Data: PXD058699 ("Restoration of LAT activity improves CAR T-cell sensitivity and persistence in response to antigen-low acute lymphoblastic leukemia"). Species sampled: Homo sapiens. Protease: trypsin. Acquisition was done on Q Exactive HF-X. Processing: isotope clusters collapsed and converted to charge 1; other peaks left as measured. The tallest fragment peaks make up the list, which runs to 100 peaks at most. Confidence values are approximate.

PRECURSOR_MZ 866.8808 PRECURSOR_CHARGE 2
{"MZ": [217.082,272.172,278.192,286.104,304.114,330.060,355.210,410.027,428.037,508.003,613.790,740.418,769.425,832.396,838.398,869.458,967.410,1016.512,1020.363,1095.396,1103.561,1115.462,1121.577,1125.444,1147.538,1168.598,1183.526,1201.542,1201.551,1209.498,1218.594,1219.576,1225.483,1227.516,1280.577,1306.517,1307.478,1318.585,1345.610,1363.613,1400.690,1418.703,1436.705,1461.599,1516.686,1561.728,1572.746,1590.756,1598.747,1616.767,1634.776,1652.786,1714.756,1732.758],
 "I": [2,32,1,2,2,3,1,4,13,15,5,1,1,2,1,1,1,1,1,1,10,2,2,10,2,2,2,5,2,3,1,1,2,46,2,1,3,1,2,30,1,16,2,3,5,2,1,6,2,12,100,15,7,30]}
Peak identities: y2 = 272.172, y6 = 838.398, y9 = 1201.542, y12 = 1516.686, b2 = 217.082, b3 = 304.114, b11 = 1280.577, b12 = 1461.599, y3-H3PO4 = 355.210, y6-H3PO4 = 740.418, y7-H3PO4 = 869.458, y9-H3PO4 = 1103.561, y9-H2O = 1183.526, y10-H3PO4 = 1218.594, y12-H3PO4 = 1418.703, b3-H2O = 286.104, b12-H3PO4 = 1363.613, p = 1732.758
Potential peptides: {"TDSIDSFETQRT[Phospho]PR": "99%"}
Mods: phosphorylation on T12 | Monoisotopic mass: 1731.7465 Da | Explained intensity: 35% | Bonds covered: 6 of 13 | Source protein: Retinoblastoma-associated protein (RB1, P06400) | Measured neutral mass: 1731.747 Da | Residues whose order the peaks leave open: T1-D2, I4-D5, S6-E8, T9-R11, P13-R14